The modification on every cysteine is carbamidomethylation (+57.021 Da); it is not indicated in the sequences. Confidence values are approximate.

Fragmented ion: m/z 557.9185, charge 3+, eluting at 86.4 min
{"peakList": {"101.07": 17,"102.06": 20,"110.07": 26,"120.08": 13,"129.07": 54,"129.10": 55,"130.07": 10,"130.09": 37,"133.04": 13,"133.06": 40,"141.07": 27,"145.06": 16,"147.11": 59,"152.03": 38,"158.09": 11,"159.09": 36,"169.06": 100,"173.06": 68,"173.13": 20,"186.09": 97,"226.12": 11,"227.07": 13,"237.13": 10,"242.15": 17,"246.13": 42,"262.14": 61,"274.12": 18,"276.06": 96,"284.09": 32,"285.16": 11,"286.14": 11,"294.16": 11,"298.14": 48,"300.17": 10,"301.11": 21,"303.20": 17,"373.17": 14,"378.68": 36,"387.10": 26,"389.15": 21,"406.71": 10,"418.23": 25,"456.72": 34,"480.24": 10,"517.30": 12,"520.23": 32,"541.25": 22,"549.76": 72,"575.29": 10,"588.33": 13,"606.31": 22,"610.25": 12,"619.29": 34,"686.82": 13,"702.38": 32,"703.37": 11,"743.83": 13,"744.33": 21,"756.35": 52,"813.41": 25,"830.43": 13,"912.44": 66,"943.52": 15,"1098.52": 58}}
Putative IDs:
* GQDCIWGVHVEEDK (confidence 99%)
Mods: only the fixed ones; Chemical formula: C71H106N20O25S; Theoretical neutral mass: 1670.7359 Da; Precursor neutral mass: 1670.734 Da
Ions assigned:
- 147.11: y1
- 262.14: y2
- 520.23: y4
- 619.29: y5
- 756.35: y6
- 378.68: y6++
- 912.44: y8
- 456.72: y8++
- 1098.52: y9
- 549.76: y9++
- 606.31: y10++
- 743.83: y12++
- 186.09: b2
- 301.11: b3
- 129.10: y1-H2O
- 130.09: y1-NH3
- 373.17: y3-H2O
- 541.25: y9-NH3++
- 169.06: b2-NH3
- 284.09: b3-NH3
- 158.09: a2
- 237.13: int VH
- 246.13: int CI-CO
- 274.12: int CI
- 276.06: int DC
- 294.16: int GVH
- 300.17: int IW
- 389.15: int DCI
- 480.24: int WGVH
- 101.07: immonium Q
- 102.06: immonium E
- 110.07: immonium H
- 133.04: immonium C(cam)
- 159.09: immonium W
- 744.33: y12++ iso1

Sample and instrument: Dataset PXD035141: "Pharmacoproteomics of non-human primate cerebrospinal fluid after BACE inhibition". Species sampled: Macaca mulatta. Sample conditions: material: cerebrospinal fluid. Protein digestion was performed with trypsin. Which instrument and fragmentation? Q Exactive and HCD.